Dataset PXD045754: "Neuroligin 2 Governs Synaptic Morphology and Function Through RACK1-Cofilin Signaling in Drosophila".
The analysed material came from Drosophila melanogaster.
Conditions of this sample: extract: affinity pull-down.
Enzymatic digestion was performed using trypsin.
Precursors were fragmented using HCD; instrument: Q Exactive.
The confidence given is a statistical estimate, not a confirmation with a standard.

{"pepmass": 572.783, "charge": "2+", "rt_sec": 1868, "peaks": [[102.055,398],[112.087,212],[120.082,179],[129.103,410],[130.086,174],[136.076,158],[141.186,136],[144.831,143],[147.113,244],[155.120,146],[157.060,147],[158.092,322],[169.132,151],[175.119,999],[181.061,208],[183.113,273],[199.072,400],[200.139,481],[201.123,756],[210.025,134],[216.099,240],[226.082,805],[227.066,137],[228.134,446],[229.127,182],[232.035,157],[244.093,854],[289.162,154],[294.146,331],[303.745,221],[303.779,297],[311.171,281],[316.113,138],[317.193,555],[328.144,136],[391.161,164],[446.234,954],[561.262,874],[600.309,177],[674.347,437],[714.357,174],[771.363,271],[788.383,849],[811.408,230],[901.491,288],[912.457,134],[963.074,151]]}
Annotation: y1 +R = 175.119, y3 +AA = 317.193, y4 +E = 446.234, y5 +D = 561.262, y6 +I = 674.347, y7 +N = 788.383, b2 +EN = 244.093, y1-NH3 = 158.092, y2-NH3 = 229.127, y7-NH3 = 771.363, b2-H2O = 226.082, b2-NH3 = 227.066, a1 = 102.055, a2 = 216.099, NI-CO internal = 200.139, NI internal = 228.134, DEA internal = 316.113, Imm-R-NH3 = 112.087
Likeliest peptide: ENINIDEAAR (99%)
Modified residues: none | Elemental formula: C46H77N15O19 | Calculated monoisotopic mass: 1143.5520 Da | Share of listed intensity explained: 58% | Precursor neutral mass: 1143.551 Da | Order not fixed by the main ion series: E1-N2